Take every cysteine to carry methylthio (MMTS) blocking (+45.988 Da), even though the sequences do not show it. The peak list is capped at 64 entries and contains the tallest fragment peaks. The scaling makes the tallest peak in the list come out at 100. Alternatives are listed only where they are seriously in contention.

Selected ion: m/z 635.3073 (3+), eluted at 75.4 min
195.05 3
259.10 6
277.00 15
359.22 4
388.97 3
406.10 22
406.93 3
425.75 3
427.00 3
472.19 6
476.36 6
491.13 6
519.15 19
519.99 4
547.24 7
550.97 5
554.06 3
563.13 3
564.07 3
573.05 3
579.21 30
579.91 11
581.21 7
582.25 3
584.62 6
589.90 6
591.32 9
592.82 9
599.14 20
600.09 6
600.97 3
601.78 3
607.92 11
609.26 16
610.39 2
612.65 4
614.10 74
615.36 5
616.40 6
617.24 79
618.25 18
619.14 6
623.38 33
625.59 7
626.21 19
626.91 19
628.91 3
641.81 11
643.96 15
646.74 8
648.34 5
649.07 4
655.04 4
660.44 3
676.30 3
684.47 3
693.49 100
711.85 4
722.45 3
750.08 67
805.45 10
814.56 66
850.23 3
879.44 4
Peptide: M[+15.9949]EEIVEGCTGALHILAR
Certainty: 99%
Also possible: none in contention
Modified residues: oxidation on M1 | Monoisotopic mass: 1902.9002 Da | Measured neutral mass: 1902.900 Da
Ions assigned: 277.00: b2; 359.22: y3; 406.10: b3; 406.93: b3+i; 425.75: y8^2; 472.19: y4; 476.36: y9^2; 519.15: b4; 519.99: b4+i; 579.21: y11^2; 591.32: y5-H2O; 609.26: y5; 610.39: y5+i; 643.96: y12^2; 693.49: y13^2; 722.45: y6; 750.08: y14^2; 805.45: y15-H2O^2; 814.56: y15^2

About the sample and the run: The study covers Caenorhabditis elegans and Homo sapiens. Recorded for this sample: material: whole worms; extract: anti-HA immunoprecipitate; method: Orbitrap Fusion, CID ion trap. Proteolytic enzyme: trypsin. Method used for fragmentation: CID. Low-resolution MS/MS; allow 0.5 m/z on fragment masses.